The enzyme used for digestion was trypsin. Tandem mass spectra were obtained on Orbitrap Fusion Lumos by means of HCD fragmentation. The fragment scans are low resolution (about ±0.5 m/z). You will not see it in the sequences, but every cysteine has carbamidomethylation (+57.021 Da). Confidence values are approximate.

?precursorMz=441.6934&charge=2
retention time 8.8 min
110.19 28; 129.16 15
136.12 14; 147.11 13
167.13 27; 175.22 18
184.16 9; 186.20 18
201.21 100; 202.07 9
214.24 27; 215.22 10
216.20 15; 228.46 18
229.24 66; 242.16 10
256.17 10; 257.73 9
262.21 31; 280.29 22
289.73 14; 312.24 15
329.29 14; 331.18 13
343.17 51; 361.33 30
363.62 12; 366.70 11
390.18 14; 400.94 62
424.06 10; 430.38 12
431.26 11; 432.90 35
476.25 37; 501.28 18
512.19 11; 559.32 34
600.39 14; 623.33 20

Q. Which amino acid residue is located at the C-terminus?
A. R (arginine).

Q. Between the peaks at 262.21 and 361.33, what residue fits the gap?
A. The peaks are 99.12 apart, matching valine (V) with residue mass 99.07.

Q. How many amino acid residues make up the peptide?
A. It contains 7 residues.

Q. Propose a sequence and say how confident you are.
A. {"QMM[Oxidation]DVSR": "99%"}

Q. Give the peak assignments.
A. y1 (175.22) | b2-H2O (242.16) | y2 (262.21) | y5²⁺ (312.24) | y3 (361.33) | b3-NH3 (390.18) | p-H2O²⁺ (432.90) | y4 (476.25) | y5 (623.33)

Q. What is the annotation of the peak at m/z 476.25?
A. The m/z 476.25 peak is y4, meaning the last 4 residues (DVSR), charge 1+.

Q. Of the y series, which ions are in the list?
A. y1, y2, y3, y4 and y5.

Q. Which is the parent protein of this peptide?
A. Transport and Golgi organization protein 1 homolog (MIA3, Q5JRA6, Homo sapiens), residues 1453 to 1459.

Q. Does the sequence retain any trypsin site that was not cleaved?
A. Zero missed sites.